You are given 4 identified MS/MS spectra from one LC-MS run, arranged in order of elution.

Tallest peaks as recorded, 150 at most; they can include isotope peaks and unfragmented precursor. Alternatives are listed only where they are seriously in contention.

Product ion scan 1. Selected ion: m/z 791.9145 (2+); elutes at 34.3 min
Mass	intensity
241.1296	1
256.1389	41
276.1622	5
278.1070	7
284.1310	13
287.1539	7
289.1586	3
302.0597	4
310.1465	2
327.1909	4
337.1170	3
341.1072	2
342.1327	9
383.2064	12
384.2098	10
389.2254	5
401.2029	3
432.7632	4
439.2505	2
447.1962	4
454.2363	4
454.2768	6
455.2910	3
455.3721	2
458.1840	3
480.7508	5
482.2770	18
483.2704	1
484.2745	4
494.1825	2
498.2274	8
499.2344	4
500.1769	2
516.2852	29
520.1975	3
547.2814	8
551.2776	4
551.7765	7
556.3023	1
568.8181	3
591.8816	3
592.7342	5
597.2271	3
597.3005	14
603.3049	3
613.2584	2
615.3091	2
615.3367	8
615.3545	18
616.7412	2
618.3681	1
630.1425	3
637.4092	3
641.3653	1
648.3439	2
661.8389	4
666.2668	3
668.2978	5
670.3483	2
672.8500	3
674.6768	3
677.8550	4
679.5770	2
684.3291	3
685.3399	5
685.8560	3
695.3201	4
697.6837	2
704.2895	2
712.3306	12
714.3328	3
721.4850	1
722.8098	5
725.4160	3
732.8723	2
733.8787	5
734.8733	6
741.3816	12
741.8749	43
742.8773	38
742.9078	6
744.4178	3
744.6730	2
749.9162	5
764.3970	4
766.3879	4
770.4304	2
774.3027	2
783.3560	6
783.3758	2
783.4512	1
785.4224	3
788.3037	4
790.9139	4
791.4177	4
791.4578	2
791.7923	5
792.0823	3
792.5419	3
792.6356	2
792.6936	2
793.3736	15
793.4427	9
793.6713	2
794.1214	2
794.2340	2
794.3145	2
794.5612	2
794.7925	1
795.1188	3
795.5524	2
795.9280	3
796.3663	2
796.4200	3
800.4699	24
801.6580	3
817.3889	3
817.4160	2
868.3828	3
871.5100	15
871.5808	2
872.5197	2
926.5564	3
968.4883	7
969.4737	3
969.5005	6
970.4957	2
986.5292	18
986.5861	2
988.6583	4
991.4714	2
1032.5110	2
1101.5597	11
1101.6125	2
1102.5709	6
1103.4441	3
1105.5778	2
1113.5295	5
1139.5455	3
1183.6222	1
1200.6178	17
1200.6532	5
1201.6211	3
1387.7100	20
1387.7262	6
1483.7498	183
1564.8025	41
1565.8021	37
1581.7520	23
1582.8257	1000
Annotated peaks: 383.2064 b3 | 482.2770 b4 | 551.2776 y10++ | 597.3005 b5 | 685.3399 y12-NH3++ | 712.3306 b6 | 733.8787 y13-NH3++ | 871.5100 y8 | 872.5197 y8 isotope | 986.5292 y9 | 1101.5597 y10 | 1102.5709 y10 isotope | 1200.6178 y11 | 1201.6211 y11 isotope | 1483.7498 y13 | 1582.8257 p
Top candidate: VPWVDDKGQVQVNV - strong, 90%
Theoretical neutral mass: 1581.8151 Da
Order taken from the database: P2-W3, K7-V14

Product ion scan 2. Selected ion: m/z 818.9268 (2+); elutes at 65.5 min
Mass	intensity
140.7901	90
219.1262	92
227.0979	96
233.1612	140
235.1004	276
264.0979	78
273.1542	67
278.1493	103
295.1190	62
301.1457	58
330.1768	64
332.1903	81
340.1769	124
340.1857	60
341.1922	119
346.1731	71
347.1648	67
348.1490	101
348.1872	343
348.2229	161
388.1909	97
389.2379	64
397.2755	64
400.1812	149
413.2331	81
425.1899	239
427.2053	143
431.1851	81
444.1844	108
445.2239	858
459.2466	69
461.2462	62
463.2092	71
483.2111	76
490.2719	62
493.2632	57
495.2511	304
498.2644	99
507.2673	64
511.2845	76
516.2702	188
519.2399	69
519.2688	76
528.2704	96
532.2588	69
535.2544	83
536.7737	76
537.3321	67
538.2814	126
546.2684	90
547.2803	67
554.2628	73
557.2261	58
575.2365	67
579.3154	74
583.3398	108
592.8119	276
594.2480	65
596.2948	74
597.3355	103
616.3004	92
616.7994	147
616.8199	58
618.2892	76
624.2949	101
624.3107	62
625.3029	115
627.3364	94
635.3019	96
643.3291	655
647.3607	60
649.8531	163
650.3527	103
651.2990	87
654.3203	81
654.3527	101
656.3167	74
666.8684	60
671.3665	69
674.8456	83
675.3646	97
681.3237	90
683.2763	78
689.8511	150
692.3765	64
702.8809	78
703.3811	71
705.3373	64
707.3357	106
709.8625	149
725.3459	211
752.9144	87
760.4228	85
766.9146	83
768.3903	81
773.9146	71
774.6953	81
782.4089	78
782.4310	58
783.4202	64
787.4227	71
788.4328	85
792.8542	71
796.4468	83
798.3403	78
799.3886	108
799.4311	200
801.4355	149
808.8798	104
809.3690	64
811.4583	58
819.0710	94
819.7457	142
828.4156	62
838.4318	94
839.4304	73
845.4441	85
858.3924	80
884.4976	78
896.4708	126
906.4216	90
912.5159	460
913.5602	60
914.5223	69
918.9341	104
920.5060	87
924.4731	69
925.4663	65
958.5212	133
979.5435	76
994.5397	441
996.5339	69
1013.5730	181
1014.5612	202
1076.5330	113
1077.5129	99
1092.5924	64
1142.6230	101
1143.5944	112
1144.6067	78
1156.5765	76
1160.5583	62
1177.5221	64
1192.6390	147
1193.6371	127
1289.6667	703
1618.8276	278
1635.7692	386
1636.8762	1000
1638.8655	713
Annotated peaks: 330.1768 b3-H2O | 340.1857 PEL internal | 348.1872 b3 | 445.2239 y4 | 495.2511 b4 | 528.2704 y5-H2O | 538.2814 PTPEL internal | 546.2684 y5 | 624.2949 b5 | 643.3291 y6 | 707.3357 b6-H2O | 709.8625 b12++ | 725.3459 b6 | 782.4089 y7-NH3 | 799.4311 y7 | 838.4318 b7 | 839.4304 b7 isotope | 912.5159 y8 | 994.5397 b8 | 996.5339 y9-NH3 | 1013.5730 y9 | 1142.6230 y10 | 1192.6390 b10 | 1193.6371 b10 isotope | 1289.6667 b11
Top candidate: AYIFETLRPTPELS - very strong, 99%
Theoretical neutral mass: 1635.8508 Da
Order taken from the database: A1-I3, L13-S14

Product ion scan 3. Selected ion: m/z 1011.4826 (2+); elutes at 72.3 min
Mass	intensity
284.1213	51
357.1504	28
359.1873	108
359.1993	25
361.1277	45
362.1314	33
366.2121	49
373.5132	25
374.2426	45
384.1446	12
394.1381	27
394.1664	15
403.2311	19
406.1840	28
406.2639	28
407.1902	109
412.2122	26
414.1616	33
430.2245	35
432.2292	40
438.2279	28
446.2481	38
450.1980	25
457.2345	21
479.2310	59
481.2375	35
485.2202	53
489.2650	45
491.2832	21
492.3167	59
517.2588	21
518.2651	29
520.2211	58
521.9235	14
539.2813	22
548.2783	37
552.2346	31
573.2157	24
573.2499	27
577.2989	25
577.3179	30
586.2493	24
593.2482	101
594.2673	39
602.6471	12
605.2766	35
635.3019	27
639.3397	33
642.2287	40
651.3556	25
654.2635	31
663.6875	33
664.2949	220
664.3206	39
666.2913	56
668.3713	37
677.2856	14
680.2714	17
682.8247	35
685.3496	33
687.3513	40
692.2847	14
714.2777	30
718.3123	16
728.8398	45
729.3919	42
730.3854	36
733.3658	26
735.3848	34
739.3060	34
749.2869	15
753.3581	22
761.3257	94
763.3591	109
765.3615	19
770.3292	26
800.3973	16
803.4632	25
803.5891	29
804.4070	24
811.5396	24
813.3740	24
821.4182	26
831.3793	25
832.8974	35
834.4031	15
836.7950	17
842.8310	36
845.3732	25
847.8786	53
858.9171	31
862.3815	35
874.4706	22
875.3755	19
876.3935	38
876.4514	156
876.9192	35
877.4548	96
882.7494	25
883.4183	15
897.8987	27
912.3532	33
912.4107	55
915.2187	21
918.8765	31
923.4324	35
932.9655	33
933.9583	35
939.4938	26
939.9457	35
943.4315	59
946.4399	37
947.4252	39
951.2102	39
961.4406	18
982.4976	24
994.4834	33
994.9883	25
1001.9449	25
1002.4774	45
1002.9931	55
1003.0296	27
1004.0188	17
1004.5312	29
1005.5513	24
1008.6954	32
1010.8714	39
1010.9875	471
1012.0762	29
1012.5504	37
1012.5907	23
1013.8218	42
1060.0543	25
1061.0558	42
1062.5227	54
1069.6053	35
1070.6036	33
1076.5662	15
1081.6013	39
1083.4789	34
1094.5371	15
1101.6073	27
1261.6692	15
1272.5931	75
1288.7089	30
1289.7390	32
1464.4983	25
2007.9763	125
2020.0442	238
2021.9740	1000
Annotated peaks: 359.1873 b4 | 407.1902 y3 | 412.2122 b5-H2O | 430.2245 b5 | 489.2650 a6 | 517.2588 b6 | 593.2482 y5 | 664.2949 y6 | 753.3581 y14++ | 761.3257 b8 | 763.3591 y7 | 862.3815 b9 | 876.4514 y8 | 877.4548 y8 isotope | 923.4324 y18-H2O++ | 943.4315 b10-H2O | 961.4406 b10 | 1002.4774 p-H2O++ | 1002.9931 p-NH3++
Top candidate: ASISASDETVGQLVADAMEK - strong, 90%
Theoretical neutral mass: 2020.9623 Da
Order taken from the database: A1-S4, D7-E8, G11-Q12, D16-A17, M18-K20

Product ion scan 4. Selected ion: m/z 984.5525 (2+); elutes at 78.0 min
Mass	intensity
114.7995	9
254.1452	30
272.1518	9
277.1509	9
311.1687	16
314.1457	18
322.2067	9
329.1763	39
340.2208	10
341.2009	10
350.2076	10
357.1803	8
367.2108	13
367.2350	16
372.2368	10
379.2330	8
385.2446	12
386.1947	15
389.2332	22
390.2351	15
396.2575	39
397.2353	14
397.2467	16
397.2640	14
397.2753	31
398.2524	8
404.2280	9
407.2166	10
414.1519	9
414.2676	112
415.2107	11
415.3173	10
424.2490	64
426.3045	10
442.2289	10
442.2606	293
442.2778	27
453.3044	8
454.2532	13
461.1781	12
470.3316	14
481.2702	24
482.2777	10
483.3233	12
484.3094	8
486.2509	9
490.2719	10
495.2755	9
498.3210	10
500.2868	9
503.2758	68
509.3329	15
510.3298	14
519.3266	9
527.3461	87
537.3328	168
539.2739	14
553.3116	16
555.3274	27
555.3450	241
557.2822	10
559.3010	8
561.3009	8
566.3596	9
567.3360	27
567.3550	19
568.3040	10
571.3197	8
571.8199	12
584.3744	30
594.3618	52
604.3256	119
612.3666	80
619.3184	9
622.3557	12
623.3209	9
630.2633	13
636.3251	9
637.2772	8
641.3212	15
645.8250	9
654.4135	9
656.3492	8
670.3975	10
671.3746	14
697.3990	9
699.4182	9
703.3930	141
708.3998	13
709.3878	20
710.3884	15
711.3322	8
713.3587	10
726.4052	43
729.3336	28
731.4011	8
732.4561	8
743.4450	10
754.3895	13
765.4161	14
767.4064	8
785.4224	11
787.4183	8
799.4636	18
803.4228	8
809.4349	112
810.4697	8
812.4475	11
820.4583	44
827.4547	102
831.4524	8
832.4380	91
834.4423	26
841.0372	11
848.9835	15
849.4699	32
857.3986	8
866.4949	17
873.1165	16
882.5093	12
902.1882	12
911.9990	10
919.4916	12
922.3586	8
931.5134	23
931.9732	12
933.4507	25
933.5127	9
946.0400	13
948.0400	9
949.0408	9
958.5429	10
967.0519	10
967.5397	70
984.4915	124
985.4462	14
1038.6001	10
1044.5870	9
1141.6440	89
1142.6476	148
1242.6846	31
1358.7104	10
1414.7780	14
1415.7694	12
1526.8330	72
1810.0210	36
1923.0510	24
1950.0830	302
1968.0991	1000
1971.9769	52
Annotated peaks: 254.1452 b3-H2O | 311.1687 b4-H2O | 329.1763 b4 | 385.2446 TLGL internal | 389.2332 y3 | 397.2753 LGLI internal | 414.2676 a5 | 424.2490 b5-H2O | 442.2606 b5 | 486.2509 y4-NH3 | 503.2758 y4 | 537.3328 b6-H2O | 555.3450 b6 | 571.3197 y10++ | 571.8199 y10++ isotope | 584.3744 a7 | 594.3618 b7-H2O | 604.3256 y5 | 612.3666 b7 | 703.3930 y6 | 708.3998 b8-H2O | 709.3878 b8-NH3 | 710.3884 b8-NH3 isotope | 726.4052 b8 | 799.4636 a9 | 809.4349 b9-H2O | 820.4583 y15++ | 827.4547 b9 | 832.4380 y7 | 848.9835 y16++ | 931.5134 y8 | 1044.5870 y9 | 1141.6440 y10 | 1242.6846 y11 | 1526.8330 y14 | 1810.0210 y17
Top candidate: GTLGLIGNTPLVEVTNVE[Methyl]K - strong, 85%; alternatively other - very weak, 15%
Theoretical neutral mass: 1967.0939 Da
Order taken from the database: G1-T2, V17-K19

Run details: Cleavage enzyme: trypsin.